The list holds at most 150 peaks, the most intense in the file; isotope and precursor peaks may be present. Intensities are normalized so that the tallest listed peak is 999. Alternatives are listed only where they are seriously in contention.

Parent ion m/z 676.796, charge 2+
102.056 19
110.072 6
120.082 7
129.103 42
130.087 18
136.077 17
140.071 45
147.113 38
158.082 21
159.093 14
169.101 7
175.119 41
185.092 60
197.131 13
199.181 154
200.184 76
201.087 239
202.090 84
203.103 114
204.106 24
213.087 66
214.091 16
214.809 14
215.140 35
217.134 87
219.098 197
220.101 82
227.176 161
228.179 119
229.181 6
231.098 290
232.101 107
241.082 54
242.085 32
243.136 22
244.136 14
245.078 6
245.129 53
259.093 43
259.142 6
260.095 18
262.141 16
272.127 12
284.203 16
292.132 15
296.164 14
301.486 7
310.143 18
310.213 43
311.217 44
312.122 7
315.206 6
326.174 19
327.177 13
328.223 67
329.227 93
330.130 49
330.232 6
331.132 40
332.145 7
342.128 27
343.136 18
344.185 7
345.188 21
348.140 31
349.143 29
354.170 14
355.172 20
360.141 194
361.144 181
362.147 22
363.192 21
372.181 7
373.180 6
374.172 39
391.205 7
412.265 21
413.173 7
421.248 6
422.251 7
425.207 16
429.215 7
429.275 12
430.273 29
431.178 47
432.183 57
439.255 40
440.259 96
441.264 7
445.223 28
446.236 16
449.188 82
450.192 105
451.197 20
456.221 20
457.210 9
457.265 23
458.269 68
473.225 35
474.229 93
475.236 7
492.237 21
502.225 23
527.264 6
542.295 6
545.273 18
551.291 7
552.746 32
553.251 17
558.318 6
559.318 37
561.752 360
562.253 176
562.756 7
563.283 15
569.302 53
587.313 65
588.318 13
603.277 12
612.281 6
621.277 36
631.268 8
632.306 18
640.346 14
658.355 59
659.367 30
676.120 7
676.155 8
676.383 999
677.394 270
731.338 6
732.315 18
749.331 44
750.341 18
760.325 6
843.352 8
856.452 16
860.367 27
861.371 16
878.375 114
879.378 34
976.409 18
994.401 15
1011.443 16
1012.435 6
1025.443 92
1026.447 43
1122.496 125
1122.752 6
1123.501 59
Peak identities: y9++ at 561.75 | b2 at 231.10 | internal EET at 360.14 | y9++ isotope at 562.25 | y9 at 1122.50 | a2 at 203.10 | y7 at 878.38 | b2 isotope at 232.10 | y8 at 1025.44 | b2-H2O at 213.09 | y9 isotope at 1123.50 | y7-NH3++ at 431.18 | y6 at 749.33 | y8 isotope at 1026.45 | y1-H2O at 129.10 | internal PFE at 374.17 | y1 at 147.11 | y5 at 621.28 | y7 isotope at 879.38 | y9-H2O++ at 552.75 | y7-H2O at 860.37 | internal EET-H2O at 342.13 | a2 isotope at 204.11 | y3 at 363.19 | a1 at 102.06 | b6 at 732.32 | y1-NH3 at 130.09 | y6 isotope at 750.34 | b3-H2O at 310.14 | y9-H2O++ isotope at 553.25 | y7-H2O isotope at 861.37 | b2-H2O isotope at 214.09 | y2 at 262.14 | y10-H2O++ at 603.28 | b4-H2O at 457.21 | b7-H2O at 843.35 | y9++ 2nd isotope at 562.76 | F immonium at 120.08 | y10++ at 612.28
Candidates: {"ETPFEQEETDK": "99%"}
Elemental formula: C57H85N13O25; Theoretical neutral mass: 1351.5780 Da; Intensity explained: 32%; Backbone bonds with an ion: 9 of 10; Protein match: Zinc finger protein 292 (ZNF292, A0A8V0XLS8); Organism: Gallus gallus; Order not shown by the fragments: none

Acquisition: The digestion used trypsin. Spectra from Q Exactive, fragmentation method HCD.